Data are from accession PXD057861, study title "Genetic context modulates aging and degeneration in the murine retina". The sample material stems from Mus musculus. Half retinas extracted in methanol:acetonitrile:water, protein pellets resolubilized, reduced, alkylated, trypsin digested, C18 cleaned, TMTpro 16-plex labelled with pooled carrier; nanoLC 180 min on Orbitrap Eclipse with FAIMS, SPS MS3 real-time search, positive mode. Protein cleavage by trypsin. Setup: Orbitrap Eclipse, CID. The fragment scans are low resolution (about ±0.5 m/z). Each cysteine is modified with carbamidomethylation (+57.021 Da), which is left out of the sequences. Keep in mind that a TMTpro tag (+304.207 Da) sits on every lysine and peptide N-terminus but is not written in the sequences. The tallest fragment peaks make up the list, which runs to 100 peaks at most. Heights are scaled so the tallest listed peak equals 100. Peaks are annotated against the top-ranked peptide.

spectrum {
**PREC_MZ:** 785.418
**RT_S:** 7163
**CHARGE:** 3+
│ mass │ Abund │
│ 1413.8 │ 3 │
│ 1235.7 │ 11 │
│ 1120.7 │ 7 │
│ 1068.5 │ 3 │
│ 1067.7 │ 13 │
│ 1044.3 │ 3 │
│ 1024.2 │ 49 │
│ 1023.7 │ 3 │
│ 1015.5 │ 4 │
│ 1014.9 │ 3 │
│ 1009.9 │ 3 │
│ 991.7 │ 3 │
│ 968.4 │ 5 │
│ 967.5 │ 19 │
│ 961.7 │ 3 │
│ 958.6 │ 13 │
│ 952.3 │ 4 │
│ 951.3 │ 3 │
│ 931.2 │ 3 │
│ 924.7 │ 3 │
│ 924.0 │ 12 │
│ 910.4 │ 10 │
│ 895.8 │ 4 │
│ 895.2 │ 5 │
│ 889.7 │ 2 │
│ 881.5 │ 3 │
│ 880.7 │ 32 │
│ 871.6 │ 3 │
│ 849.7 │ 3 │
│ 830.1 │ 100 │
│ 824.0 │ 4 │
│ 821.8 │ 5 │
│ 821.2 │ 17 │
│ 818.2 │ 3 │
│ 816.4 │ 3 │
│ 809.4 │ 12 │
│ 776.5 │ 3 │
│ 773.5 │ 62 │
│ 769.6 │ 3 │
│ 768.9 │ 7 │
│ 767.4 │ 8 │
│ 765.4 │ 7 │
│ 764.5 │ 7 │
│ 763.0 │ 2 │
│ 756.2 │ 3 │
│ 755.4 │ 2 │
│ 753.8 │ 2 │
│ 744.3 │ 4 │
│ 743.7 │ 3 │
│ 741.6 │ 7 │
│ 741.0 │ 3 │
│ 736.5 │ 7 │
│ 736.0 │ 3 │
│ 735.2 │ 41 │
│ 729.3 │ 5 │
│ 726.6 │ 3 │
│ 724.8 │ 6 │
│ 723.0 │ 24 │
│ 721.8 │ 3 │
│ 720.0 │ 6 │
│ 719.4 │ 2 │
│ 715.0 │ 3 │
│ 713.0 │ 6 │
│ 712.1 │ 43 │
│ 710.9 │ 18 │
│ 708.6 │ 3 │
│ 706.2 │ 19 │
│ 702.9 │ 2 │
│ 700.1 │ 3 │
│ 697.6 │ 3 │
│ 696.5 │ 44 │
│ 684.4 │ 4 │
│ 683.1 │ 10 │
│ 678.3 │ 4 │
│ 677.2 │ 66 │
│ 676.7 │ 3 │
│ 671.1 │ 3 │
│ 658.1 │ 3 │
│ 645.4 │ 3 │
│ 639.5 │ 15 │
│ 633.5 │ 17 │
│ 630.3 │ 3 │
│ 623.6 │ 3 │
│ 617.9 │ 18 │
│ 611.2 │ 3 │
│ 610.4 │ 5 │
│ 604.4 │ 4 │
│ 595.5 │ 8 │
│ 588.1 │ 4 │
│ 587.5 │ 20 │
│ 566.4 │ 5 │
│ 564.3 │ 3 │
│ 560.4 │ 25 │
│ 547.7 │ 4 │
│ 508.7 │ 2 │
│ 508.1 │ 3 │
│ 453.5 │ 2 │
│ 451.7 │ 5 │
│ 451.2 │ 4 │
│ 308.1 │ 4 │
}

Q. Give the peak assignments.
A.
ion	m/z
y3	308.1
y6	595.5
y7	696.5
y8	809.4
y9	910.4
y10	1023.7
y11	1120.7
y12	1235.7
b7^2	560.4
b8^2	617.9
b10^2	723.0
b11^2	773.5
b12^2	830.1
b13^2	880.7
b14^2	924.0
b15^2	967.5
b16^2	1024.2
b17^2	1067.7
b12-H2O^2	821.2
b15-H2O^2	958.6
y7 iso1	697.6

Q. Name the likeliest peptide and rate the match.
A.
1. YRIPADVDPLTITSSLSSD: confident

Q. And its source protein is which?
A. Alpha-crystallin B chain (Cryab, P23927), residues 122 to 140.

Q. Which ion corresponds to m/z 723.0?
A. m/z 723.0 is b10^2: the first 10 residues (YRIPADVDPL), charge 2+.

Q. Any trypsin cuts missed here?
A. Missed sites: 1, after R2.